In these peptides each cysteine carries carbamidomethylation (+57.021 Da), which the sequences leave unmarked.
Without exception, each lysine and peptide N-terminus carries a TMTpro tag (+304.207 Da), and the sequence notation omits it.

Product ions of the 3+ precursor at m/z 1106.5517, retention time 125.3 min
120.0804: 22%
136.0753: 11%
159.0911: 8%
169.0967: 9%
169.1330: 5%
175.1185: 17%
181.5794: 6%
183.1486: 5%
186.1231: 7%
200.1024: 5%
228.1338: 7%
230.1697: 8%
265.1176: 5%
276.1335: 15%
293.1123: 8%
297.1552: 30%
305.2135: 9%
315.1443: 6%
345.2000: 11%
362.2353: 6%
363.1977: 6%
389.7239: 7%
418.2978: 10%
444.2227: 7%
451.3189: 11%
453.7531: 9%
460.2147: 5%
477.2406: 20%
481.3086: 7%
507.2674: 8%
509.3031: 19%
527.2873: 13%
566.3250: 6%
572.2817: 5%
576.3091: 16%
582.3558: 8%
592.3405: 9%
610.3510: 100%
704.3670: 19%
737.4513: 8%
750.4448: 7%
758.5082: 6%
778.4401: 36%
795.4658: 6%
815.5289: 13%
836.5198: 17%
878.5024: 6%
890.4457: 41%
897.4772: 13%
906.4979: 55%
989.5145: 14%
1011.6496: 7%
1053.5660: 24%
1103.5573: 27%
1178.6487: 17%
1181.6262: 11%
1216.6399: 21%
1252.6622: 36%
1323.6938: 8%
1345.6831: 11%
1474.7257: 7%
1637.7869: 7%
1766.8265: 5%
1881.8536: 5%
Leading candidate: GFTPAQFQAALDEYEELNVWQVNTSR, 0.99
Modified residues: only the fixed ones; Error: +0.2 ppm; Intensity explained: 78%; Bonds covered: 23 of 25; Species: Mus musculus; Precursor neutral mass: 3316.633 Da; Residues the ladder does not order: P4-A5, T24-S25
Ions assigned:
120.0804: 22% "Imm-F"
136.0753: 11% "Imm-Y"
159.0911: 8% "Imm-W"
169.0967: 9% "int(PA)"
169.1330: 5% "none"
175.1185: 17% "y(1)"
181.5794: 6% "none"
183.1486: 5% "none"
186.1231: 7% "none"
200.1024: 5% "int(AQ)"
228.1338: 7% "int(LN)"
230.1697: 8% "none"
265.1176: 5% "int(EY-CO)"
276.1335: 15% "int(QF)"
293.1123: 8% "int(EY)"
297.1552: 30% "int(PAQ)"
305.2135: 9% "whole tag"
315.1443: 6% "int(WQ)"
345.2000: 11% "none"
362.2353: 6% "b(1)"
363.1977: 6% "y(3)"
389.7239: 7% "none"
418.2978: 10% "none"
444.2227: 7% "int(PAQF)"
451.3189: 11% "none"
453.7531: 9% "none"
460.2147: 5% "y(4)-NH3"
477.2406: 20% "y(4)"
481.3086: 7% "a(2)"
507.2674: 8% "none"
509.3031: 19% "b(2)"
527.2873: 13% "none"
566.3250: 6% "none"
572.2817: 5% "int(PAQFQ)"
576.3091: 16% "y(5)"
582.3558: 8% "a(3)"
592.3405: 9% "b(3)-H2O"
610.3510: 100% "b(3)"
704.3670: 19% "y(6)"
737.4513: 8% "none"
750.4448: 7% "a(5)"
758.5082: 6% "none"
778.4401: 36% "b(5)"
795.4658: 6% "none"
815.5289: 13% "none"
836.5198: 17% "none"
878.5024: 6% "a(6)"
890.4457: 41% "y(7)"
897.4772: 13% "none"
906.4979: 55% "b(6)"
989.5145: 14% "y(8)"
1011.6496: 7% "none"
1053.5660: 24% "b(7)"
1103.5573: 27% "y(9)"
1178.6487: 17% "none"
1181.6262: 11% "b(8)"
1216.6399: 21% "y(10)"
1252.6622: 36% "b(9)"
1323.6938: 8% "b(10)"
1345.6831: 11% "y(11)"
1474.7257: 7% "y(12)"
1637.7869: 7% "y(13)"
1766.8265: 5% "y(14)"
1881.8536: 5% "y(15)"

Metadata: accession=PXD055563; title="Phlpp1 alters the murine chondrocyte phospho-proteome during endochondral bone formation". The sample comes from Mus musculus. enzyme=trypsin. Instrument of acquisition: Orbitrap Fusion Lumos.